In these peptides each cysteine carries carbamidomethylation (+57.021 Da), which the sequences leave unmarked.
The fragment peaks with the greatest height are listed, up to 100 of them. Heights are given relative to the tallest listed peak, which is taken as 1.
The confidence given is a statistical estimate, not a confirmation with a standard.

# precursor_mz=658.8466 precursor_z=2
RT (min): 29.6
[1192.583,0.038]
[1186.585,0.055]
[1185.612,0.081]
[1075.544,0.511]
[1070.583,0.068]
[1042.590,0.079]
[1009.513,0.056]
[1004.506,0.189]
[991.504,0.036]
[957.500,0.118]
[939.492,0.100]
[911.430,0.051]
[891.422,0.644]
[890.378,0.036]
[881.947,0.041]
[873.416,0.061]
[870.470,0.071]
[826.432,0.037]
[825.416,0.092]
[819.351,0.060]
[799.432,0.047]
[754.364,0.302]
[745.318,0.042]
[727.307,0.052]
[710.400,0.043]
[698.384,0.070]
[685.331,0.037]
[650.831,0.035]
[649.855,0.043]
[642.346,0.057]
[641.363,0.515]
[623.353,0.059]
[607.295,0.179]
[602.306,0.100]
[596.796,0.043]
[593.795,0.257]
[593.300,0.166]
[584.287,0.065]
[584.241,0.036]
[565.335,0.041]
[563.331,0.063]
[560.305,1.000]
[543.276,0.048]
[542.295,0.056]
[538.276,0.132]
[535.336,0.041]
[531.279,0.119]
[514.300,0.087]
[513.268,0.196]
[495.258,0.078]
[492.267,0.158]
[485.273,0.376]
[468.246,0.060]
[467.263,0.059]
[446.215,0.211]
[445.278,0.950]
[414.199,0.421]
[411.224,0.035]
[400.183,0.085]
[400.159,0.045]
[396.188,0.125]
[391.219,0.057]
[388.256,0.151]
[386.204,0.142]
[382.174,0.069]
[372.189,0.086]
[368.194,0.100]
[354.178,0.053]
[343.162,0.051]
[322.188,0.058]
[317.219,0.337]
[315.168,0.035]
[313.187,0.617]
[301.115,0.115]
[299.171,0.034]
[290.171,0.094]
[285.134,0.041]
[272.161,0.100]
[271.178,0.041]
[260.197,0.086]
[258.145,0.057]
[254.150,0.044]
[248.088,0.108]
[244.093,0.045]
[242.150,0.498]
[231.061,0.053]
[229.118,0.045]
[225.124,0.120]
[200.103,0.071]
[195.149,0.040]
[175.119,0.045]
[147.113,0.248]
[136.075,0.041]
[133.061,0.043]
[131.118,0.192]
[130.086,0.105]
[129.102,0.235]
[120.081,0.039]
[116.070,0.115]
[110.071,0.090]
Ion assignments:
110.071: Imm-H
120.081: Imm-F
129.102: y1-H2O
130.086: y1-NH3
147.113: y1
225.124: b2-NH3
242.150: b2
272.161: y2-H2O
290.171: y2
313.187: b3
322.188: int(AIH)
391.219: y3
400.159: int(HFD)
446.215: y7(2+)
492.267: y4
535.336: a5
538.276: y9(2+)
563.331: b5
593.300: y10-H2O(2+)
593.795: y10-NH3(2+)
602.306: y10(2+)
607.295: y5
710.400: b6
754.364: y6
873.416: y7-H2O
891.422: y7
1004.506: y8
1009.513: b9-H2O
1075.544: y9
1186.585: y10-NH3
Top candidate: IQAIHFDTTE[+14.0157]K, 0.90
Modifications: methylation on E10 | Chemical formula: C59H93N15O19 | Bond coverage: 10 of 10 | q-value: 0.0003 | Measured neutral mass: 1315.679 Da

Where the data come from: organism=Prevotella intermedia ATCC 25611 = DSM 20706. Digested with trypsin. The mass spectrometer used for acquisition was Orbitrap Fusion Lumos.